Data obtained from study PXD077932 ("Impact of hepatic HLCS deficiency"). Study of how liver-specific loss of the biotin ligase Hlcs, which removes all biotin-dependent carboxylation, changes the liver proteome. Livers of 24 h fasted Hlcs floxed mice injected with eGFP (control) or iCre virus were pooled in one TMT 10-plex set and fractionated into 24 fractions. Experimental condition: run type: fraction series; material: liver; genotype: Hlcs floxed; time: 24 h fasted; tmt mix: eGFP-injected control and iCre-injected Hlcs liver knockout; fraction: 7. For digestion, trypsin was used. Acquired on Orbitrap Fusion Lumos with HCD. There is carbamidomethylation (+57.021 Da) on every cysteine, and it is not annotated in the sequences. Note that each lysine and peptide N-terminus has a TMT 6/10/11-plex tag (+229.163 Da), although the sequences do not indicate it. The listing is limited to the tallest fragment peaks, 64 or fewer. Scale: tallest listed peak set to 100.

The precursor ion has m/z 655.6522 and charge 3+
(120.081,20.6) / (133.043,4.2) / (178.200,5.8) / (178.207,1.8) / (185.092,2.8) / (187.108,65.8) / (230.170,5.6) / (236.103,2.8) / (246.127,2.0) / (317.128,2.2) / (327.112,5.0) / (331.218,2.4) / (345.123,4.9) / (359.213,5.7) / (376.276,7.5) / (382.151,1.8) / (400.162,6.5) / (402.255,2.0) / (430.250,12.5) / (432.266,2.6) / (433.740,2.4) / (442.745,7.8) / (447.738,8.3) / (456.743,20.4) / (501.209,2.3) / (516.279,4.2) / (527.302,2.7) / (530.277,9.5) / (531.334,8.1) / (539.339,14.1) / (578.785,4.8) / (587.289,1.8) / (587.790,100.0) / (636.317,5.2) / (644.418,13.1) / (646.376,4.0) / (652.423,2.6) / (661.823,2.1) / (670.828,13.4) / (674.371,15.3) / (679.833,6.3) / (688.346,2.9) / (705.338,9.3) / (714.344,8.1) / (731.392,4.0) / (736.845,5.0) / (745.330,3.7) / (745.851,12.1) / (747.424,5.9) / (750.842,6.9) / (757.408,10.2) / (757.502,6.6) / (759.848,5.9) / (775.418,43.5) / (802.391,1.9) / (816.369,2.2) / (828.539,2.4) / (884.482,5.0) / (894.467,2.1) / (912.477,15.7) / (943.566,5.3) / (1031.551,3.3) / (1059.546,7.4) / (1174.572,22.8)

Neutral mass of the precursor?
From (m/z − 1.00728) × 3 we get 1963.935 Da.

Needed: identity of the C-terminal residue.
Alanine (A).

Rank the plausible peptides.
EAPFTHFDPSCLFPA [confident]

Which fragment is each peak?
120.081 -> imm F, 133.043 -> imm C(cam), 185.092 -> int(PS), 187.108 -> y2+, 230.170 -> tag ion, 327.112 -> int(PSC-H2O), 331.218 -> a1+, 345.123 -> int(PSC), 359.213 -> b1+, 400.162 -> int(HFD), 402.255 -> a2+, 430.250 -> b2+, 447.738 -> b6-H2O++, 456.743 -> b6++, 501.209 -> int(THFD), 527.302 -> b3+, 530.277 -> b7++, 578.785 -> b8-H2O++, 587.790 -> b8++, 636.317 -> b9++, 646.376 -> a4+, 670.828 -> b10-H2O++, 674.371 -> b4+, 679.833 -> b10++, 745.330 -> int(PFTHFD), 747.424 -> a5+, 750.842 -> b11-H2O++, 757.408 -> b5-H2O+, 759.848 -> b11++, 775.418 -> b5+, 884.482 -> a6+, 894.467 -> b6-H2O+, 912.477 -> b6+, 1031.551 -> a7+, 1059.546 -> b7+, 1174.572 -> b8+

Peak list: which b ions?
b1, b2, b3, b4, b5, b6, b7, b8, b9, b10 and b11.

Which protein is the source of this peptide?
Carbonic anhydrase 3 (Ca3, P16015), residues 172 to 186.